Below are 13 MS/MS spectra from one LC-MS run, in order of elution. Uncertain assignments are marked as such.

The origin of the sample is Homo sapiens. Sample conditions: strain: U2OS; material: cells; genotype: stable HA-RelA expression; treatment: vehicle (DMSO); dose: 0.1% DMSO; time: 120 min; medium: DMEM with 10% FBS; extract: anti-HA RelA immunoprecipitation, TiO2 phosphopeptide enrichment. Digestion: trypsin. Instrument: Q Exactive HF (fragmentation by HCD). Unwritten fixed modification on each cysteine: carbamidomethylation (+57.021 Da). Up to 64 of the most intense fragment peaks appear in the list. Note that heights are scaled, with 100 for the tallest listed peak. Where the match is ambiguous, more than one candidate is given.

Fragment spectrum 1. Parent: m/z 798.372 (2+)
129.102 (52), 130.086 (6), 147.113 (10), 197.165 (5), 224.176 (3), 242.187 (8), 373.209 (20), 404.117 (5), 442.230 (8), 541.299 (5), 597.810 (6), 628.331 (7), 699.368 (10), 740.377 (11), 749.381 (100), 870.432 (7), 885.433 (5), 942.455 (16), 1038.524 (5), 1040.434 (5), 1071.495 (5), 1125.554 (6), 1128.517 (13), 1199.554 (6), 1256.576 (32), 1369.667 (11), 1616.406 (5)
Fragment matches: y1 +K (147.113); y3 +PE (373.209); y10 (1040.434); b2 +KL (242.187); b10 (870.432); y1-H2O (129.102); y1-NH3 (130.086); y4-H3PO4 (442.230); y5-H3PO4 (541.299); y6-H3PO4 (628.331); y7-H3PO4 (699.368); y9-H3PO4 (885.433); y10-H3PO4 (942.455); y11-H3PO4 (1071.495); y12-H3PO4 (1128.517); y13-H3PO4 (1199.554); y14-H3PO4 (1256.576); y15-H3PO4 (1369.667); b2-H2O (224.176); b12-H2O (1038.524); b13-H3PO4 (1125.554); p-H3PO4++ (749.381)
Peptide: KLGAGEGGEASVS(+79.97)PEK (0.98)
Explained intensity: 91% | Order not fixed by the main ion series: K1-L2, G3-E6, G7-A10, S11-S13, P14-E15

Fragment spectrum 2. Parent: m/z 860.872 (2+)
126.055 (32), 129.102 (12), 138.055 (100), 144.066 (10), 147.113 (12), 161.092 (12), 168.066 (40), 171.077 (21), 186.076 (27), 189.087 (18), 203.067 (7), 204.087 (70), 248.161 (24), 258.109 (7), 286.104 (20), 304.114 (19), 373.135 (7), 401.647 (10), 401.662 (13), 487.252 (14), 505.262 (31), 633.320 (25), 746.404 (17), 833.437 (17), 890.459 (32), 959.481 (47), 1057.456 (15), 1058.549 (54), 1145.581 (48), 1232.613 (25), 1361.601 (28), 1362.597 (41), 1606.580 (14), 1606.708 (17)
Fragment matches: y1 +K (147.113); y2 +T (248.161); y4 +QE (505.262); y5 +Q (633.320); y6 +L (746.404); y7 +S (833.437); y8 +G (890.459); y9 +S(+79.97) (1057.456); b2 +ST (189.087); b3 +D (304.114); y1-H2O (129.102); y4-H2O (487.252); y9-H3PO4 (959.481); y10-H3PO4 (1058.549); y11-H3PO4 (1145.581); y12-H3PO4 (1232.613); b2-H2O (171.077); b3-H2O (286.104); b4-H2O (373.135); a2 (161.092); DS internal (203.067); QE internal (258.109)
Peptide: STDSSSVS(+79.97)GSLQQETK (0.99)
Explained intensity: 55% | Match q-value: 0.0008 | Order not fixed by the main ion series: S1-T2, S4-V7, Q13-E14

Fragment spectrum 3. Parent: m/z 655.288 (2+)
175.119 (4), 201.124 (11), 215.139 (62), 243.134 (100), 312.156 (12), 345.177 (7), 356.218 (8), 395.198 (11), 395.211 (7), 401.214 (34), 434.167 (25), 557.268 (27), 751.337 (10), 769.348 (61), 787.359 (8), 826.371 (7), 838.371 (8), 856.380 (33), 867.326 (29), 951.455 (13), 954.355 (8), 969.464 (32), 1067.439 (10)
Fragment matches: y1 +R (175.119); y3 +PE (401.214); y7 (867.326); y7++ (434.167); y8 +S (954.355); y9 +I (1067.439); b2 +LE (243.134); b3 +I (356.218); y5-H3PO4 (557.268); y7-H3PO4 (769.348); y8-H3PO4 (856.380); y9-H3PO4 (969.464); a2 (215.139); IS internal (201.124)
Peptide: LEISPDSS(+79.97)PER (0.80); else LEISPDS(+79.97)SPER (0.20)
Positional isomers that this scan does not fully resolve.

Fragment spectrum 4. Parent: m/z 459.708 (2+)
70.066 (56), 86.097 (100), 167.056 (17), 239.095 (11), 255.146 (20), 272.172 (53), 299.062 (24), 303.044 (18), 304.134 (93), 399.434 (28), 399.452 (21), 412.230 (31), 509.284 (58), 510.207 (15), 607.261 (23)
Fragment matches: y2 +PR (272.172); y4 +AS(+79.97) (510.207); y5 +P (607.261); y5++ (304.134); y2-NH3 (255.146); y4-H3PO4 (412.230); y5-H3PO4 (509.284); imm(P) (70.066); imm(L/I) (86.097)
Peptide: (-17.03)-QSLPAS(+79.97)PR (0.90)
Explained intensity: 79% | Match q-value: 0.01 | Order not fixed by the main ion series: Q1-L3, A5-S6, P7-R8

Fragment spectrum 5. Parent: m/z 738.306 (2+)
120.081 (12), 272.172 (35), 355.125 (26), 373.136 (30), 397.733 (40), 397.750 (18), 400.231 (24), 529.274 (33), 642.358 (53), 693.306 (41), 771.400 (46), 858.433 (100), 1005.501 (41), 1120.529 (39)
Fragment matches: y2 +PR (272.172); y3 +Q (400.231); y4 +E (529.274); y5 +L (642.358); y6 +E (771.400); y7 +S (858.433); y8 +F (1005.501); y9 +D (1120.529); b4-H3PO4 (373.136); imm(F) (120.081)
Peptide: SS(+79.97)TDFSELEQPR (0.50); else S(+79.97)STDFSELEQPR (0.45); else SST(+79.97)DFSELEQPR (0.05)
Positional isomers that this scan does not fully resolve.

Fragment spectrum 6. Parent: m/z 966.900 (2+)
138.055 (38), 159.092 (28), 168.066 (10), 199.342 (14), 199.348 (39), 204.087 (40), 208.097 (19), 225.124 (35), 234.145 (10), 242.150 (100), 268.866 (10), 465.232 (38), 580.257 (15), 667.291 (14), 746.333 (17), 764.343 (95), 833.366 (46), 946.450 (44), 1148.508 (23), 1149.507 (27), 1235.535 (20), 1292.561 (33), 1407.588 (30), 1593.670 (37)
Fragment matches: y2 +SK (234.145); y5 +SGS (465.232); y6 +D (580.257); y7 +S (667.291); y8 +P (764.343); b2 +LQ (242.150); y8-H2O (746.333); y9-H3PO4 (833.366); y10-H3PO4 (946.450); y12-H3PO4 (1148.508); y13-H3PO4 (1235.535); y14-H3PO4 (1292.561); y15-H3PO4 (1407.588); y16-H3PO4 (1593.670); b2-NH3 (225.124); imm(W) (159.092); y12-H3PO4 M+1 (1149.507)
Peptide: LQWDGSSDLS(+79.97)PSDSGSSK (0.99)
Explained intensity: 78% | Order not fixed by the main ion series: L1-Q2, W3-S10, S14-S16, S17-K18

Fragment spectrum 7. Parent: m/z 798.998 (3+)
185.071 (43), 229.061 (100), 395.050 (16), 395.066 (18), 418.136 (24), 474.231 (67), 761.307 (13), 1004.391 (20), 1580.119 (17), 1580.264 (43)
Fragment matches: y4 (474.231); y7 +DGD (761.307); y9 +DQ (1004.391)
Peptide: LT(+79.97)PLPEDNSMNVDQDGDPSDR (0.40); else LTPLPEDNS(+79.97)MNVDQDGDPSDR (0.20)
Positional isomers that this scan does not fully resolve.

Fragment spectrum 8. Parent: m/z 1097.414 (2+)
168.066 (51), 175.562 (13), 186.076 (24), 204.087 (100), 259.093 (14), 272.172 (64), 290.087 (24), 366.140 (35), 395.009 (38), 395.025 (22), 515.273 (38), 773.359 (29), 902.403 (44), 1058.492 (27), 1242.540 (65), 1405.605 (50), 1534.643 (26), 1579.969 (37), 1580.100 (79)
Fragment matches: y2 +PR (272.172); y4 +GW (515.273); y6 +EE (773.359); y7 +E (902.403); y9 +GV (1058.492); y11-H3PO4 (1242.540); y12-H3PO4 (1405.605); y13-H3PO4 (1534.643); EE internal (259.093)
Peptide: ESSEEEYDS(+79.97)GVEEEGWPR (0.90)
Explained intensity: 46% | Order not fixed by the main ion series: E1-S9, G10-V11, G15-W16, P17-R18

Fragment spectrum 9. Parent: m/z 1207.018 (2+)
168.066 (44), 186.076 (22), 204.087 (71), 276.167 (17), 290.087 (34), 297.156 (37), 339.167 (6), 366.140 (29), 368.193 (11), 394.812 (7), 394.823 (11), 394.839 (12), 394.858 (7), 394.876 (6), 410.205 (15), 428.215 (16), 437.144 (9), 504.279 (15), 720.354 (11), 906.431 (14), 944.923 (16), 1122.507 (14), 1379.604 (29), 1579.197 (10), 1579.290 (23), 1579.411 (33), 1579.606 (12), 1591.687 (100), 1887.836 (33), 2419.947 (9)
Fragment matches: y2 +TR (276.167); y4 +VE (504.279); y6 +TD (720.354); y7 +W (906.431); y9 +SE (1122.507); y12 +GAE (1379.604); y14 +PD (1591.687); y17 +PAQ (1887.836); b4-H2O (437.144); b5-H3PO4 (428.215); PAQ internal (297.156); APAQ internal (368.193)
Peptide: S(+79.97)STVAPAQPDGAESEWTDVETR (0.50); else SS(+79.97)TVAPAQPDGAESEWTDVETR (0.35); else SST(+79.97)VAPAQPDGAESEWTDVETR (0.05)
Positional isomers that this scan does not fully resolve.

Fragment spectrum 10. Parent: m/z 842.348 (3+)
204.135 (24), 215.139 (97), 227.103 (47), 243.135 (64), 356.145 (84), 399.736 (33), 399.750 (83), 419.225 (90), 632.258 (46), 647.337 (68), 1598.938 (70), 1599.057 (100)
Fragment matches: y2 +GK (204.135); y4 +TN (419.225); y6 +DI (647.337); b2 +EL (243.135); a2 (215.139); PE internal (227.103); PEE internal (356.145); PEEFE internal (632.258)
Peptide: ELYPEEFETDSS(+79.97)DQQDITNGK (0.25); else ELYPEEFETDS(+79.97)SDQQDITNGK (0.25); else ELYPEEFET(+79.97)DSSDQQDITNGK (0.05)
Positional isomers that this scan does not fully resolve.

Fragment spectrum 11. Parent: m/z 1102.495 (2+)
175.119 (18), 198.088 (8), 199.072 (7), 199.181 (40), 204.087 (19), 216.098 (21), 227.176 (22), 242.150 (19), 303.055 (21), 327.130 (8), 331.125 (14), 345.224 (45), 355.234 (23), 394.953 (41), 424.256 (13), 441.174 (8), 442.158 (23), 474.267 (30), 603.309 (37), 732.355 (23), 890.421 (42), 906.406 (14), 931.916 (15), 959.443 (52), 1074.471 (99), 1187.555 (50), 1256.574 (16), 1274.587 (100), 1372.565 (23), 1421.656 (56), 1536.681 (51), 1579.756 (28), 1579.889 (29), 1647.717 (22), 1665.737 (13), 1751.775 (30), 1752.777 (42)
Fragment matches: y1 +R (175.119); y3 +GL (345.224); y4 +E (474.267); y5 +E (603.309); y6 +E (732.355); y8 +SA (890.421); y12 (1372.565); b2 +IL (227.176); b3 +Q (355.234); y9-H3PO4 (959.443); y10-H3PO4 (1074.471); y11-H3PO4 (1187.555); y12-H3PO4 (1274.587); y13-H3PO4 (1421.656); y14-H3PO4 (1536.681); y16-H3PO4 (1751.775); b4-H2O (424.256); a2 (199.181); QS-H2O internal (198.088); QS internal (216.098); LQ internal (242.150); SQD internal (331.125); y16-H3PO4 M+1 (1752.777)
Peptide: ILQSQDFSLDS(+79.97)SAEEEGLR (0.95)
Explained intensity: 76% | Order not fixed by the main ion series: S4-F7, S8-S11, S12-A13, G17-L18

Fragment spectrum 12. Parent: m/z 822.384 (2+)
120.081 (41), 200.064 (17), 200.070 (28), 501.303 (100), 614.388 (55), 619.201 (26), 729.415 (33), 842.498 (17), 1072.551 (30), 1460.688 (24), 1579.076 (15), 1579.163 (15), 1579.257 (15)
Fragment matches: y5 (501.303); y6 +L (614.388); y7 +D (729.415); y8 +I (842.498); y10 +DD (1072.551); imm(F) (120.081)
Peptide: LS(+79.97)SGFDDIDLPSAVK (0.45); else LSS(+79.97)GFDDIDLPSAVK (0.45)
Positional isomers that this scan does not fully resolve.

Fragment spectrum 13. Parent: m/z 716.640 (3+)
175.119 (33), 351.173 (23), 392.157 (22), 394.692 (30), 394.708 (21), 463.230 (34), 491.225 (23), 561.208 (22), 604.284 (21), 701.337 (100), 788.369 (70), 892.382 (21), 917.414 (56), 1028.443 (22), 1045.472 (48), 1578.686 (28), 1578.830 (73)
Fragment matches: y1 +R (175.119); y4 +WQD (604.284); y5 +P (701.337); y5++ (351.173); y6 +S (788.369); y6++ (394.692); y7 +E (917.414); y8 +Q (1045.472); y8-NH3 (1028.443); b4-H3PO4 (392.157); b5-H3PO4 (491.225); b9-H3PO4 (892.382)
Peptide: (-17.03)-QNS(+79.97)PVTQDGIQESPWQDR (0.98)
Explained intensity: 72% | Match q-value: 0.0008 | Order not fixed by the main ion series: Q1-I10, W15-D17